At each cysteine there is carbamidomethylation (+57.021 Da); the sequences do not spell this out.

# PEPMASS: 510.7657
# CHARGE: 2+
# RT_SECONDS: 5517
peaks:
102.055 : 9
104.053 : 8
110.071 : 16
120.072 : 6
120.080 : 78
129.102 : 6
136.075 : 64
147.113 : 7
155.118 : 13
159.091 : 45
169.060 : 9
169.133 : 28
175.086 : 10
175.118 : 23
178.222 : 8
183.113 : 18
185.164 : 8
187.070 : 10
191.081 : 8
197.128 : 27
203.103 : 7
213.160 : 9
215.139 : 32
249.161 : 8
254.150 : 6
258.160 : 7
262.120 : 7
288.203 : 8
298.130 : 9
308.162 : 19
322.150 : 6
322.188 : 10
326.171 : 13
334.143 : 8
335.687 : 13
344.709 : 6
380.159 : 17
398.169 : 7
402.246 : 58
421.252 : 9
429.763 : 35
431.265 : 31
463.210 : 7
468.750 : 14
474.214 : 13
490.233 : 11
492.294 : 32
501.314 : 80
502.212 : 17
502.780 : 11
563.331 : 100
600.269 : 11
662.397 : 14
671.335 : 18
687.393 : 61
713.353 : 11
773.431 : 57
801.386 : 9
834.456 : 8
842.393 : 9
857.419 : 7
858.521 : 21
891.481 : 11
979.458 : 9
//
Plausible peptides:
* EGFWVNLR, 99%
Molecular formula: C48H69N13O12
Error: -2.0 ppm
Bonds covered: 7 of 7
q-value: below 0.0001
Protein: Toll-like receptor 2 (TLR2, O60603)
Protein positions: 772-779
Organism: Homo sapiens
Residues the ladder does not order: none
Fragment assignments: 102.06: a1; 120.08: immonium F; 159.09: immonium W; 169.06: b2-H2O; 175.12: y1; 187.07: b2; 288.20: y2; 335.69: y5-NH3²⁺; 402.25: y3; 501.31: y4; 502.21: b4-H2O; 687.39: y5; 834.46: y6; 891.48: y7

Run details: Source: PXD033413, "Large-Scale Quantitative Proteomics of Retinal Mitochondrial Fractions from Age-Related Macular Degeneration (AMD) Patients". The origin of the sample is Homo sapiens. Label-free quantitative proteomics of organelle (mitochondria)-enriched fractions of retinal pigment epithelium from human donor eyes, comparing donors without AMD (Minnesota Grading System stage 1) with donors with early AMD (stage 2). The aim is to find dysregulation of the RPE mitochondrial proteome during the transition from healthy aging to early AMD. Experimental condition: material: retinal pigment epithelium, organelle-enriched fraction; clinical group: early AMD (Minnesota Grading System stage 2). The peptides come from proteins digested with trypsin. Acquisition was done on Orbitrap Fusion Lumos.